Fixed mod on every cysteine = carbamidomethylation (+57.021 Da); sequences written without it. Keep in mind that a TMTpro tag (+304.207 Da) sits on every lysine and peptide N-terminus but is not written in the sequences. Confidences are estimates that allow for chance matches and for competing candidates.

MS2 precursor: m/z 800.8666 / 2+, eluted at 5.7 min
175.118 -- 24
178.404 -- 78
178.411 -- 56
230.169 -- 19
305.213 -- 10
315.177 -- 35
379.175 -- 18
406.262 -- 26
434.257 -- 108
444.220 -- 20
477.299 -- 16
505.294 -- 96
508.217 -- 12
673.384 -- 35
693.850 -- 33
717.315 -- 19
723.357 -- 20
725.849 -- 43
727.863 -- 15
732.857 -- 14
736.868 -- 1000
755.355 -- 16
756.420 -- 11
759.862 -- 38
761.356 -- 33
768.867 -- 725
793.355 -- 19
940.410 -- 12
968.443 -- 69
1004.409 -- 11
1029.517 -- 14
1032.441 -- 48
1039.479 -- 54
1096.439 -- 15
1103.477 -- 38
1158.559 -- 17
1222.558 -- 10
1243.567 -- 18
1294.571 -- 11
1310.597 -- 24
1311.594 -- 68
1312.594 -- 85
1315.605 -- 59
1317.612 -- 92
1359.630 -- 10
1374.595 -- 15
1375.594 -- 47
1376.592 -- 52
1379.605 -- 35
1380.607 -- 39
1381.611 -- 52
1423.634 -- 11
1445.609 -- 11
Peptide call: EAPAM[+15.9949]GSEEGM[+15.9949]R
Probability: 90%
Formula: C57[13C]7H106N16[15N]2O25S2
Precursor error: -0.4 ppm
Share of listed intensity explained: 37%
Backbone bonds with an ion: 6 of 11
From protein: Mitotic deacetylase-associated SANT domain protein (MIDEAS, Q6PJG2)
Observed mass: 1599.719 Da
Identified fragments:
* 175.118 = y1
* 305.213 = cleaved tag
* 315.177 = y3-CH4SO
* 379.175 = y3
* 406.262 = a1
* 434.257 = b1
* 444.220 = y4-CH4SO
* 477.299 = a2
* 505.294 = b2
* 508.217 = y4
* 673.384 = b4
* 717.315 = y7-CH4SO
* 756.420 = b5-CH4SO
* 768.867 = prec-CH4SO 2+
* 1029.517 = b8-CH4SO
* 1032.441 = y10-CH4SO
* 1096.439 = y10
* 1103.477 = y11-CH4SO
* 1158.559 = b9-CH4SO
* 1222.558 = b9

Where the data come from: Sample origin: Homo sapiens. enzyme=trypsin. Peptides were fragmented with HCD and the spectra were recorded on Orbitrap Fusion Lumos.